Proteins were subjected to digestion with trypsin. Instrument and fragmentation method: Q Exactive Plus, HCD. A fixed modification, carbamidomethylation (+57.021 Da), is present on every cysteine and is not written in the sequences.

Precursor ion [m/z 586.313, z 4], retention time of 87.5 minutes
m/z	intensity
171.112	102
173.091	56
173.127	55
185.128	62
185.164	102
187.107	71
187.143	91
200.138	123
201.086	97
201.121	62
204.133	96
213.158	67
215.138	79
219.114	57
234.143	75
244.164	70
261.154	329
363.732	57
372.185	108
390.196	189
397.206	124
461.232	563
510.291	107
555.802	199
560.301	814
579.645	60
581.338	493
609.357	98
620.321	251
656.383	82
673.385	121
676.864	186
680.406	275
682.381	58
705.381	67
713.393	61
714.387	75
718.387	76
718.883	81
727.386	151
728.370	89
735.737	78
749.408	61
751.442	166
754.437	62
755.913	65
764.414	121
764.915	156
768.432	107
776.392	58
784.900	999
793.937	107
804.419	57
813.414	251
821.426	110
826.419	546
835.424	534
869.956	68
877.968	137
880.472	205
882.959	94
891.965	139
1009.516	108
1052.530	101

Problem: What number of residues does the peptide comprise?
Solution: Number of residues: 22.

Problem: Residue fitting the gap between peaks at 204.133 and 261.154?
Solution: Gap: 57.021 | Match: glycine (G) | Residue mass: 57.021

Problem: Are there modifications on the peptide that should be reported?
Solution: No, there is none to report.

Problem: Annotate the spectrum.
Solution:
ion	m/z
y(2) +GK	204.133
y(3) +G	261.154
y(4) +E	390.196
y(5) +A	461.232
y(6) +V	560.301
y(7) +I	673.385
b(2) +IA	185.128
b(7)	768.432
b(10)^2 +RAD	555.802
b(11)^2 +E	620.321
b(12)^2 +L	676.864
b(13)^2 +T	727.386
b(14)^2 +D	784.900
b(15)^2 +T	835.424
b(16)^2 +I	891.965
y(2)-17	187.107
y(4)-18	372.185
b(13)-18^2	718.387
b(14)-17^2	776.392
b(15)-18^2	826.419
b(16)-18^2	882.959
internal GI	171.112
internal AE-28	173.091
internal IV-28	185.164
internal LT-28	187.143
internal AE	201.086
internal IV	213.158
internal LT	215.138
b(13)-18^2 iso1	718.883

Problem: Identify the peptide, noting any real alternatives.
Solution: IAQGIRERADELTDTIVAEGGK
Match confidence: confident, 99%